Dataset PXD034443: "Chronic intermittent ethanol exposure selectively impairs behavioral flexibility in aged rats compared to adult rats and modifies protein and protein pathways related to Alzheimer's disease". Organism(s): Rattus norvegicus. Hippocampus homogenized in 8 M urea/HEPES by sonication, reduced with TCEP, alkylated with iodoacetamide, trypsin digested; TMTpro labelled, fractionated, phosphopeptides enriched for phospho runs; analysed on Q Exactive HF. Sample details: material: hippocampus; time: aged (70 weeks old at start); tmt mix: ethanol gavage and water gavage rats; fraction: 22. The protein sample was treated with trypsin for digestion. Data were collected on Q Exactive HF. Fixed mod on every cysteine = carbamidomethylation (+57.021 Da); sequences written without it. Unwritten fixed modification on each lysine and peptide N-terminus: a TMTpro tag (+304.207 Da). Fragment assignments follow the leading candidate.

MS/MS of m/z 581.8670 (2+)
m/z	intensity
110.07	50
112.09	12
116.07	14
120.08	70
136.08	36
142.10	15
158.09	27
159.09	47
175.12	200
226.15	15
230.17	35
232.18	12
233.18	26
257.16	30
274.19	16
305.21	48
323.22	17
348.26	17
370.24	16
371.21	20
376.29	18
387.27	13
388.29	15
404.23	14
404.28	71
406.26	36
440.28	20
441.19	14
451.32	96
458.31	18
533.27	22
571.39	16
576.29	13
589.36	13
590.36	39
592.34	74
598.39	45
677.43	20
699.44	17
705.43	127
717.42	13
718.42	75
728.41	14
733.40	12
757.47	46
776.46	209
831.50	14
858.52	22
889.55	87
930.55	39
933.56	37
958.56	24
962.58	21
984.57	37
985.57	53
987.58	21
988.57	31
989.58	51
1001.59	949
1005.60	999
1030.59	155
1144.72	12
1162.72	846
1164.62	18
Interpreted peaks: R-17 immonium = 112.09, y1-17 = 158.09, W immonium = 159.09, y1 = 175.12, y2-17 = 257.16, y2 = 274.19, intact tag = 305.21, y3-17 = 370.24, y3 = 387.27, b1 = 406.26, y4 = 458.31, y5 = 571.39, b2 = 592.34, a3 = 677.43, b3 = 705.43, y6 = 757.47, b4 = 776.46, b5 = 889.55, prec = 1162.72
Candidate: TWLALVR (firm)
Mods: only the fixed ones
Formula: C49[13C]7H92N12[15N]2O12
Calculated monoisotopic mass: 1161.7195 Da
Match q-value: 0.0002
Protein: Palmitoyl thioesterase CPT1C (Cpt1c, F1LN46)
Taxon: Rattus norvegicus
Measured neutral mass: 1161.719 Da